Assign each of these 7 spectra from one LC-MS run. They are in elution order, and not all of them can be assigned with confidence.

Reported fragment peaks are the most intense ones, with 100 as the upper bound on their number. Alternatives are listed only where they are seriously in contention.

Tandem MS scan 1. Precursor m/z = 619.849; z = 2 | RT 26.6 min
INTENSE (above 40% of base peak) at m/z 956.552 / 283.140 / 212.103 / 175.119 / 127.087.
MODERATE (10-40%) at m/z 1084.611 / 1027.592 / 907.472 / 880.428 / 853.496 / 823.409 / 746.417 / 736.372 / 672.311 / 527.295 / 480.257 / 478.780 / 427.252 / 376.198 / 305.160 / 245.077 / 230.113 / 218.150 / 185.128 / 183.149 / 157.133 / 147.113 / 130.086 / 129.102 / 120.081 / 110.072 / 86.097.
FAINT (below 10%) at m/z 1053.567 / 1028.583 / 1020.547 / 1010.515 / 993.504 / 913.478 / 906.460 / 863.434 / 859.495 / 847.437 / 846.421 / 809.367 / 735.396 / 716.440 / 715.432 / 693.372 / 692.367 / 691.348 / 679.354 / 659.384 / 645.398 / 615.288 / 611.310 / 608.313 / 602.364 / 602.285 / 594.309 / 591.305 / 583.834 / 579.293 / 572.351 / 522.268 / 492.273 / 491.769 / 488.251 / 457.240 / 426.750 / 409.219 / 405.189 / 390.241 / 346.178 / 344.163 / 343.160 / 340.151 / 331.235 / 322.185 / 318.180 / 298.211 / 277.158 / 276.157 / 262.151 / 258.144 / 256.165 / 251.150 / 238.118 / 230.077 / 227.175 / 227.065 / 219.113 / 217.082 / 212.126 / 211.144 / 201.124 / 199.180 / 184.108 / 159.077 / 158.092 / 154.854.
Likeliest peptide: ALAEHAVVDLAK with an M+2 precursor
Match confidence: 65%
Not ruled out: n/a
Interpreted peaks:
| m/z | ion |
|---|---|
| 86.10 | imm L/I |
| 110.07 | imm H |
| 129.10 | y1-H2O |
| 130.09 | y1-NH3 |
| 147.11 | y1 |
| 157.13 | a2 |
| 185.13 | b2 |
| 201.12 | y2-NH3 |
| 218.15 | y2 |
| 256.17 | b3 |
| 331.24 | y3 |
| 426.75 | y8^2 |
| 427.25 | y8^2 M+1 |
| 522.27 | b5 |
| 692.37 | b7 |
| 693.37 | b7 M+1 |
| 715.43 | y7 |
| 716.44 | y7 M+1 |
| 906.46 | b9 |

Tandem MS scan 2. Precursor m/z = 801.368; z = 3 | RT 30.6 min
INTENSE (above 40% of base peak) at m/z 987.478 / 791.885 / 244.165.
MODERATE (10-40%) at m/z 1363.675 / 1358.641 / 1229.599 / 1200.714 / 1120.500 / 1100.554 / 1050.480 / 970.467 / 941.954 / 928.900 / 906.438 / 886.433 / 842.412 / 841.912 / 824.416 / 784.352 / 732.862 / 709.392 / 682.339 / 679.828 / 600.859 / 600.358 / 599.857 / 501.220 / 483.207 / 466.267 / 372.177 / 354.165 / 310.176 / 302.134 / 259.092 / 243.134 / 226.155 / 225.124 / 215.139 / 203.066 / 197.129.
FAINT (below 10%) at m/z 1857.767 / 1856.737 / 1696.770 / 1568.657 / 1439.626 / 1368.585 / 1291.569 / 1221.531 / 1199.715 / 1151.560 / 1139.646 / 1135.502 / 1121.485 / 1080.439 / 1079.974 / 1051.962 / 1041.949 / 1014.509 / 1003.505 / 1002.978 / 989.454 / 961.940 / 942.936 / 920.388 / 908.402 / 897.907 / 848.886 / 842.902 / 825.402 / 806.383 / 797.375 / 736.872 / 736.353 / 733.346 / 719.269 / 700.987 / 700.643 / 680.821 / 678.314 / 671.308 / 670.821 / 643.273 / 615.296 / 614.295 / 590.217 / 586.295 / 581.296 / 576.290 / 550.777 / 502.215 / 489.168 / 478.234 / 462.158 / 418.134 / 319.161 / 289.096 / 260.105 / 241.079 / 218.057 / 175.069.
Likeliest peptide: SDVC[Carbamidomethyl]GAEAFTPDHKPIMGEDPK with an M+1 precursor
Match confidence: 99%
Not ruled out: n/a
Modifications: carbamidomethylation on C4 | Chemical formula: C102H157N27O36S2 | Residues the ladder does not order: S1-D2, P11-D12, H13-K14, P15-D20, P21-K22
Interpreted peaks:
| m/z | ion |
|---|---|
| 175.07 | a2 |
| 203.07 | b2 |
| 226.16 | y2-H2O |
| 244.17 | y2 |
| 289.10 | int C[Carbamidomethyl]GA |
| 302.13 | b3 |
| 462.16 | b4 |
| 576.29 | y10^2 |
| 590.22 | b6 |
| 643.27 | int PIMGED |
| 682.34 | y12^2 |
| 719.27 | b7 |
| 732.86 | y13^2 |
| 797.38 | y14-H2O^2 |
| 806.38 | y14^2 |
| 841.91 | y15^2 |
| 842.41 | y15^2 M+1 |
| 886.43 | y8 |
| 897.91 | y16-NH3^2 |
| 906.44 | y16^2 |
| 920.39 | b17-NH3^2 |
| 941.95 | y17^2 |
| 961.94 | y18-NH3^2 |
| 970.47 | y18^2 |
| 1041.95 | y19-NH3^2 |
| 1050.48 | y19^2 |
| 1363.68 | y12 |

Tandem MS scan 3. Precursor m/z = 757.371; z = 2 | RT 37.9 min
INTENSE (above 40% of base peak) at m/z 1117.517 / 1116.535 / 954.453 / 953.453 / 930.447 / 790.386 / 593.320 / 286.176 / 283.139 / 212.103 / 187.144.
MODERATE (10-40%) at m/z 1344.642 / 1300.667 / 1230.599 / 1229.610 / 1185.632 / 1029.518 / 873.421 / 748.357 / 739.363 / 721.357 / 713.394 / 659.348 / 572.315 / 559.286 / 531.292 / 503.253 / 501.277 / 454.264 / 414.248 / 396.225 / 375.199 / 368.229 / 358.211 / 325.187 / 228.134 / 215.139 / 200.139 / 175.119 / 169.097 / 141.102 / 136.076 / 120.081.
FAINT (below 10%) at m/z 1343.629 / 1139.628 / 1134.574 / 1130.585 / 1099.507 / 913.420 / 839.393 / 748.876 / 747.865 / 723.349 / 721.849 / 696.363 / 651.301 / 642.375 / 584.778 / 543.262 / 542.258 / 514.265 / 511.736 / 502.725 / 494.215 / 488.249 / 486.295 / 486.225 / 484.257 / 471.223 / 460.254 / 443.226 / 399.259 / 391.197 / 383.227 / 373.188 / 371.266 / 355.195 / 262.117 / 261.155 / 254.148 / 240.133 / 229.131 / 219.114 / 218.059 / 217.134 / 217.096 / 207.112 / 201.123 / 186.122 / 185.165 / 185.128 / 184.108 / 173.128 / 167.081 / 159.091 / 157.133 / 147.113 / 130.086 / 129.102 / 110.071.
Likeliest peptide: APNLYYMSASPAAR with an M+2 precursor
Match confidence: 99%
Not ruled out: n/a
Modifications: none | Chemical formula: C67H102N18O20S | Residues the ladder does not order: A1-P2, P11-A13
Interpreted peaks:
| m/z | ion |
|---|---|
| 136.08 | imm Y |
| 141.10 | a2 |
| 169.10 | b2 |
| 175.12 | y1 |
| 229.13 | y2-NH3 |
| 240.13 | int PAA |
| 283.14 | b3 |
| 325.19 | int PNL |
| 368.23 | a4 |
| 391.20 | int NLY |
| 396.23 | b4 |
| 414.25 | y4 |
| 484.26 | y5-NH3 |
| 488.25 | int PNLY |
| 501.28 | y5 |
| 531.29 | a5 |
| 542.26 | b5-NH3 |
| 543.26 | b5-NH3 M+1 |
| 559.29 | b5 |
| 572.32 | y6 |
| 659.35 | y7 |
| 747.87 | prec-NH3^2 |
| 790.39 | y8 |
| 953.45 | y9 |
| 954.45 | y9 M+1 |
| 1229.61 | y11 |
| 1343.63 | y12 |
| 1344.64 | y12 M+1 |

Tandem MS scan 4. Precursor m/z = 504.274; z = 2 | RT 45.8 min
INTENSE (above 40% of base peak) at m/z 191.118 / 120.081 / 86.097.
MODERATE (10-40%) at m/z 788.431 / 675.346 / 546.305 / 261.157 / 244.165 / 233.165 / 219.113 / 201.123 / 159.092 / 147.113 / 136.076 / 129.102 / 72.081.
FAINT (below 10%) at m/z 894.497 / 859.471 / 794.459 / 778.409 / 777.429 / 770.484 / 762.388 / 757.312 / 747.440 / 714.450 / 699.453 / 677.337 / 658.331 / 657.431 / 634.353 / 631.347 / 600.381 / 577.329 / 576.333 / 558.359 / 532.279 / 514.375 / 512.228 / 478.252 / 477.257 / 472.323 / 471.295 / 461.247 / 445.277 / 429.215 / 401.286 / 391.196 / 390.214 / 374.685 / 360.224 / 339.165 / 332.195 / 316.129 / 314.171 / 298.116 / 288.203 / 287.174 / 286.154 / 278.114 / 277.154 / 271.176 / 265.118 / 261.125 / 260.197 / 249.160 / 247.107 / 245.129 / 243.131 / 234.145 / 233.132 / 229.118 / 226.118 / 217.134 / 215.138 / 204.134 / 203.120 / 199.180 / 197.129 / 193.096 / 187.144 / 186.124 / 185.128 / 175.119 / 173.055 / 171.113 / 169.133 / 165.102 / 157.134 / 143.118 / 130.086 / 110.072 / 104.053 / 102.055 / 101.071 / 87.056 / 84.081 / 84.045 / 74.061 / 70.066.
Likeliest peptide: FAIEWVNK with an M+1 precursor
Match confidence: 99%
Not ruled out: n/a
Modifications: none | Chemical formula: C49H71N11O12 | Residues the ladder does not order: none
Interpreted peaks:
| m/z | ion |
|---|---|
| 72.08 | imm V |
| 84.05 | imm E-H2O |
| 84.08 | imm K-NH3 |
| 86.10 | imm L/I |
| 87.06 | imm N |
| 102.06 | imm E |
| 120.08 | imm F |
| 129.10 | y1-H2O |
| 130.09 | y1-NH3 |
| 147.11 | y1 |
| 157.13 | int AI-CO |
| 159.09 | imm W |
| 185.13 | int AI |
| 191.12 | a2 |
| 219.11 | b2 |
| 261.16 | y2 |
| 286.15 | int WV |
| 298.12 | int EW-H2O |
| 314.17 | int AIE |
| 316.13 | int EW |
| 332.20 | b3 |
| 360.22 | y3 |
| 429.22 | int IEW |
| 461.25 | b4 |
| 546.31 | y4 |
| 658.33 | y5-NH3 |
| 675.35 | y5 |
| 788.43 | y6 |
| 859.47 | y7 |

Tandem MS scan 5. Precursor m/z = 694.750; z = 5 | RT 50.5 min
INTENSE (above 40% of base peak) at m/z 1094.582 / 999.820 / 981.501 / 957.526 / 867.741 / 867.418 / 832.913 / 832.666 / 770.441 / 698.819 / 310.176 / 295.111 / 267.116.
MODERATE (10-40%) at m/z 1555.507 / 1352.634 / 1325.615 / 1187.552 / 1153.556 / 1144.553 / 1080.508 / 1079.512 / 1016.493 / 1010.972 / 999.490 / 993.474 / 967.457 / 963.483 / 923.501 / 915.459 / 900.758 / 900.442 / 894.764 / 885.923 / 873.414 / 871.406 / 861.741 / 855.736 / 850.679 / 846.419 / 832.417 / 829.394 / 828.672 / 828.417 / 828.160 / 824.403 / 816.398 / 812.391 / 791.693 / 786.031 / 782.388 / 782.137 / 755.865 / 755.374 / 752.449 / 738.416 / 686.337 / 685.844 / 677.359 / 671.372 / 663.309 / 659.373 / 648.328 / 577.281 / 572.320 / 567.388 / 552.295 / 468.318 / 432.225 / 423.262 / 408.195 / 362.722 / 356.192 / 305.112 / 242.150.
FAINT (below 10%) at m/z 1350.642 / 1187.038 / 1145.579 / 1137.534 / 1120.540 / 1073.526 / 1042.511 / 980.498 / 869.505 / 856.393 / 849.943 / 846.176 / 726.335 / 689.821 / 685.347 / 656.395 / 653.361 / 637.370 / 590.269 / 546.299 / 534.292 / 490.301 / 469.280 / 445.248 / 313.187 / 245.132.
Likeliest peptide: AATTKPTVVNLTNHSYFNLAGDHTSFEEIYK with an M+1 precursor
Match confidence: 99%
Not ruled out: n/a
Modifications: none | Chemical formula: C156H234N40O50 | Residues the ladder does not order: A1-K5, P6-T7, T12-N13, G21-D22, F26-E27, Y30-K31
Interpreted peaks:
| m/z | ion |
|---|---|
| 242.15 | int LAG |
| 310.18 | y2 |
| 313.19 | int VVN |
| 356.19 | int NLAG |
| 423.26 | y3 |
| 534.29 | y4-H2O |
| 552.30 | y4 |
| 577.28 | y9^2 |
| 653.36 | b7-H2O |
| 663.31 | y11^2 |
| 671.37 | b7 |
| 689.82 | y12-H2O^2 |
| 698.82 | y12^2 |
| 755.37 | y13^2 |
| 770.44 | b8 |
| 791.69 | y20^3 |
| 812.39 | y14^2 |
| 828.42 | y6 |
| 829.39 | y21^3 |
| 849.94 | b16^2 |
| 867.42 | y22^3 |
| 869.51 | b9 |
| 885.92 | y15^2 |
| 900.44 | y23^3 |
| 915.46 | y7 |
| 967.46 | y16^2 |
| 980.50 | b18^2 |
| 999.49 | y26^3 |
| 999.82 | y26^3 M+1 |
| 1010.97 | y17^2 |
| 1016.49 | y8 |
| 1079.51 | y18^2 |
| 1153.56 | y9 |
| 1187.04 | y20^2 |
| 1325.62 | y11 |

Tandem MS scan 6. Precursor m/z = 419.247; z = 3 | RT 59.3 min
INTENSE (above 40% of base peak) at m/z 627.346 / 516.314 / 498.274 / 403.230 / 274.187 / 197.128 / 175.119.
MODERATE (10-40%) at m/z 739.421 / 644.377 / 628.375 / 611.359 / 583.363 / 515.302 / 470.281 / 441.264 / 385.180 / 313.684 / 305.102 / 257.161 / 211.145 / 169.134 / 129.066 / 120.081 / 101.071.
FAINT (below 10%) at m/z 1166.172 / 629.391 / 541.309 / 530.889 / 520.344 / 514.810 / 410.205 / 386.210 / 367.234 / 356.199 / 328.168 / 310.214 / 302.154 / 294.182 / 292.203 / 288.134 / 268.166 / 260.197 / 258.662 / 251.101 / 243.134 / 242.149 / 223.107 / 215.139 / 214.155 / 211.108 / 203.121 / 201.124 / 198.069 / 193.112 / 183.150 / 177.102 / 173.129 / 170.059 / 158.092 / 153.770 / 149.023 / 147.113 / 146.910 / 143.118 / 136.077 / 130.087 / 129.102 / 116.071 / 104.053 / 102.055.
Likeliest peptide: LPVMGLQLEVR with an M+1 precursor
Match confidence: 99%
Not ruled out: n/a
Modifications: none | Chemical formula: C56H99N15O15S | Residues the ladder does not order: L1-P2, M4-G5
Interpreted peaks:
| m/z | ion |
|---|---|
| 101.07 | imm Q |
| 102.06 | imm E |
| 104.05 | imm M |
| 158.09 | y1-NH3 |
| 169.13 | int PV-CO |
| 175.12 | y1 |
| 183.15 | a2 |
| 193.11 | y3-H2O^2 |
| 197.13 | int PV |
| 211.15 | b2 |
| 214.16 | int LQ-CO |
| 215.14 | int LE-CO |
| 242.15 | int LQ |
| 243.13 | int LE |
| 257.16 | y2-NH3 |
| 258.66 | y4^2 |
| 274.19 | y2 |
| 292.20 | b3-H2O |
| 302.15 | int MGL |
| 310.21 | b3 |
| 313.68 | y5-H2O^2 |
| 328.17 | int PVM |
| 403.23 | y3 |
| 470.28 | a5 |
| 498.27 | b5 |
| 516.31 | y4 |
| 583.36 | a6 |
| 611.36 | b6 |
| 627.35 | y5-NH3 |
| 644.38 | y5 |
| 739.42 | b7 |

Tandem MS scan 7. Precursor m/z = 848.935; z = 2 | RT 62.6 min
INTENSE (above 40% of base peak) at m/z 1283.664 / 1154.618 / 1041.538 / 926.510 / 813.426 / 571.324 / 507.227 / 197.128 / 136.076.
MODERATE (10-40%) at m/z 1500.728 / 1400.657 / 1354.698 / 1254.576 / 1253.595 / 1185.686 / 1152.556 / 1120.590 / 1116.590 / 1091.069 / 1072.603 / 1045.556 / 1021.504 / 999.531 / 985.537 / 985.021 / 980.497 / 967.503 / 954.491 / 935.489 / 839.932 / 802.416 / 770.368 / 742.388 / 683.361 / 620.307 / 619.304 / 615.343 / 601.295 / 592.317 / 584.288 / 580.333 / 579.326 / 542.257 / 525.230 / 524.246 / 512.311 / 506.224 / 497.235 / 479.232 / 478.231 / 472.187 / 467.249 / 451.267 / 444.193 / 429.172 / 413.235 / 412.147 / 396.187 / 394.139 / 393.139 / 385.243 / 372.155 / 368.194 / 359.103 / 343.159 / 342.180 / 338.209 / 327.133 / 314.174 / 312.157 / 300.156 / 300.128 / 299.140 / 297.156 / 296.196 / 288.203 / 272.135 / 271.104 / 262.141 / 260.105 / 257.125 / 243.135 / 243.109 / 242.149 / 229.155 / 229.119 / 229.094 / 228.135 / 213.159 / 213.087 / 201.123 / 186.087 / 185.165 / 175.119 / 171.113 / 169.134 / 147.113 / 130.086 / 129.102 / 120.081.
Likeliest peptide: IGGNAEIDIAYQYLR with an M+1 precursor
Match confidence: 90%
Not ruled out: n/a
Modifications: none | Chemical formula: C76H118N20O24 | Residues the ladder does not order: I1-G2
Interpreted peaks:
| m/z | ion |
|---|---|
| 136.08 | imm Y |
| 171.11 | b2 |
| 175.12 | y1 |
| 228.14 | b3 |
| 229.09 | int GGN |
| 243.11 | int GNA |
| 288.20 | y2 |
| 300.13 | int GGNA |
| 300.16 | int DIA |
| 342.18 | b4 |
| 372.16 | int GNAE |
| 396.19 | b5-NH3 |
| 451.27 | y3 |
| 524.25 | b6-H2O |
| 525.23 | b6-NH3 |
| 542.26 | b6 |
| 579.33 | y4 |
| 580.33 | y4 M+1 |
| 742.39 | y5 |
| 770.37 | b8 |
| 813.43 | y6 |
| 839.93 | prec-NH3^2 |
| 926.51 | y7 |
| 954.49 | b10 |
| 1041.54 | y8 |
| 1154.62 | y9 |
| 1283.66 | y10 |
| 1354.70 | y11 |

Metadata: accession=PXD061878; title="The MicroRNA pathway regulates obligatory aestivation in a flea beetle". Species: Psylliodes chrysocephalus. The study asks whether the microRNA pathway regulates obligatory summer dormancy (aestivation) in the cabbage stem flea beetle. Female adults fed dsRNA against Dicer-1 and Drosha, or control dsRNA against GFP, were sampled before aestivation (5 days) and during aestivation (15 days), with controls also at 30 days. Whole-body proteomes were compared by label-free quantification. Sample details: material: whole body, adult females (pool of 4). Cleaved with trypsin. Instrument: Q Exactive, HCD.